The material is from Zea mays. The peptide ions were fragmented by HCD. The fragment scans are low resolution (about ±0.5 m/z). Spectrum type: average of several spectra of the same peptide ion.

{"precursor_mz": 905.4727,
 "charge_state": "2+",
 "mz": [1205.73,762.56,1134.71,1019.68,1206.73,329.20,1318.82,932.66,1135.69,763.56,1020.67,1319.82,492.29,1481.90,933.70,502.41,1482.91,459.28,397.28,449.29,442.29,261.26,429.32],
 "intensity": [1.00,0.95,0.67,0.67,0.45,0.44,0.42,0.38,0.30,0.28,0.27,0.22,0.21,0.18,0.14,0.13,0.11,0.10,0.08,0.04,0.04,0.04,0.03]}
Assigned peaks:
mz,ion
502.41,y4
762.56,y6
932.66,y8
1019.68,y9
1134.71,y10
1205.73,y11
1318.82,y12
1481.90,y13
329.20,b3
492.29,b4
763.56,y6 isotope
933.70,y8 isotope
1020.67,y9 isotope
1135.69,y10 isotope
1206.73,y11 isotope
1319.82,y12 isotope
1482.91,y13 isotope
Call: AEQYLADSGLPYTIIR
Estimated confidence: 0.99
Modifications: none
Calculated monoisotopic mass: 1808.9309 Da
Share of listed intensity explained: 95%
Cleavages seen: 8 of 15
Order taken from the database: A1-Q3, G9-L10, P11-Y12, T13-R16